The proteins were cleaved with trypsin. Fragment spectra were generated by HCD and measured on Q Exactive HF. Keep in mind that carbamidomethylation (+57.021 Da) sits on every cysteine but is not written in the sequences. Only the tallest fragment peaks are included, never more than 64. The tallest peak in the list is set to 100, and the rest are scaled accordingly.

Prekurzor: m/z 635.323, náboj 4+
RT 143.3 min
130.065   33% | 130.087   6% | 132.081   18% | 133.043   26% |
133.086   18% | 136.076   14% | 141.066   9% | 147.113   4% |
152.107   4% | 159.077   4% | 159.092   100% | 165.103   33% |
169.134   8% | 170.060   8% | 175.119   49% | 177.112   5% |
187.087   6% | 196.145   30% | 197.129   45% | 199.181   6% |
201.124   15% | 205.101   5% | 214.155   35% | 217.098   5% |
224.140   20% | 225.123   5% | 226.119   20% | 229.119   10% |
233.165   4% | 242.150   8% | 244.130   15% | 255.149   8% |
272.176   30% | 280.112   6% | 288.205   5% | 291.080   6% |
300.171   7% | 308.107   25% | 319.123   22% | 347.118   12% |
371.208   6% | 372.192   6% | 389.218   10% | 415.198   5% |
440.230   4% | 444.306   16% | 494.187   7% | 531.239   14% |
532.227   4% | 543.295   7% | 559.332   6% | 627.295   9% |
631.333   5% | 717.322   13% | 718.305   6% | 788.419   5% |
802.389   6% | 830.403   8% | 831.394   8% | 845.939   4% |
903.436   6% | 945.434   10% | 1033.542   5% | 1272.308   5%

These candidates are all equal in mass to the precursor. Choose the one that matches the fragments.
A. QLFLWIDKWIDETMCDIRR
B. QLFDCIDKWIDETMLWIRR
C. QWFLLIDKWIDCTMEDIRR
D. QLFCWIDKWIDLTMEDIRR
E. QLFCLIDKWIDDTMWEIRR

Best fit: D

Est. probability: 99%
Identified fragments: 175.12 -> y1; 444.31 -> y3; 559.33 -> y4; 1033.54 -> y8; 631.33 -> y10++; 788.42 -> y12++; 845.94 -> y13++; 242.15 -> b2; 389.22 -> b3; 802.39 -> y6-NH3; 903.44 -> y7-NH3; 224.14 -> b2-H2O; 225.12 -> b2-NH3; 371.21 -> b3-H2O; 372.19 -> b3-NH3; 531.24 -> b4-H2O; 532.23 -> b4-NH3; 717.32 -> b5-H2O; 718.31 -> b5-NH3; 830.40 -> b6-H2O; 831.39 -> b6-NH3; 945.43 -> b7-H2O; 214.16 -> a2; 201.12 -> int ID-CO; 229.12 -> int ID; 244.13 -> int DK; 272.18 -> int WI-CO; 280.11 -> int FC-CO; 300.17 -> int WI; 308.11 -> int FC; 319.12 -> int CW-CO; 347.12 -> int CW; 415.20 -> int WID; 494.19 -> int FCW; 543.30 -> int WIDK; 133.04 -> imm C(cam); 159.09 -> imm W